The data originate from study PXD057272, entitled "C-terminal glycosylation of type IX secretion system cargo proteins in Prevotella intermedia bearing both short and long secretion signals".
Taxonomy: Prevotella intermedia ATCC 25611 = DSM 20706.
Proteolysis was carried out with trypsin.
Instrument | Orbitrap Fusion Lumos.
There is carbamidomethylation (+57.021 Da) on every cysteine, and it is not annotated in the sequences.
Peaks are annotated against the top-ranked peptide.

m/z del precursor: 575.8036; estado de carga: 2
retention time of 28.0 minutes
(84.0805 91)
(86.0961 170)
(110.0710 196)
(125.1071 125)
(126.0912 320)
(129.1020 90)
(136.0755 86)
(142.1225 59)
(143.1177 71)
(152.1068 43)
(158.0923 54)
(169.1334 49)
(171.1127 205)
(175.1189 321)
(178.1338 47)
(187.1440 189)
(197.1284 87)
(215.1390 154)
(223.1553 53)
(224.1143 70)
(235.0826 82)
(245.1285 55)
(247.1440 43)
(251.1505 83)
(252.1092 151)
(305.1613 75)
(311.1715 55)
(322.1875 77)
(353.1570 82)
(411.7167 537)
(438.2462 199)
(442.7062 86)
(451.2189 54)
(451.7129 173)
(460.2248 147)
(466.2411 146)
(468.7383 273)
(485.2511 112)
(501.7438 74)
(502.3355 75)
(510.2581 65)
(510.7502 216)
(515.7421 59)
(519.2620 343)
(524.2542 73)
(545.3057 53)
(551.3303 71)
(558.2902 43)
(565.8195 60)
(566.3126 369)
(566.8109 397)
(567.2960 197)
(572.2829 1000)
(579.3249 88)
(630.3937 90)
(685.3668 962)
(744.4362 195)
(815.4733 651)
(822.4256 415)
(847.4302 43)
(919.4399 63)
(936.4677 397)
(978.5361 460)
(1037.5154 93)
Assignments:
175.1189 y1 +R
322.1875 y2 +F
485.2511 y3 +Y
572.2829 y4 +S
685.3668 y5 +L
822.4256 y6 +H
411.7167 y6^2+
936.4677 y7 +N
468.7383 y7^2+
1037.5154 y8 +T
519.2620 y8^2+
215.1390 b2 +LT
466.2411 b4 +NH
579.3249 b5 +L
158.0923 y1-NH3
305.1613 y2-NH3
919.4399 y7-NH3
460.2248 y7-NH3^2+
510.2581 y8-H2O^2+
510.7502 y8-NH3^2+
197.1284 b2-H2O
311.1715 b3-H2O
187.1440 a2
438.2462 a4
551.3303 a5
567.2960 parent-NH3^2+
223.1553 int. HL-CO
224.1143 int. NH-CO
251.1505 int. HL
252.1092 int. NH
353.1570 int. TNH
86.0961 L/I immonium
110.0710 H immonium
136.0755 Y immonium
Possible peptides: {"LTNHLSYFR": "99%"}
Modifications: none | Monoisotopic mass: 1149.5931 Da | Error: -0.4 ppm | Intensity explained: 63% | Backbone bonds with an ion: 8 of 8 | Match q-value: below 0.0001 | Measured neutral mass: 1149.593 Da | Order not fixed by the main ion series: none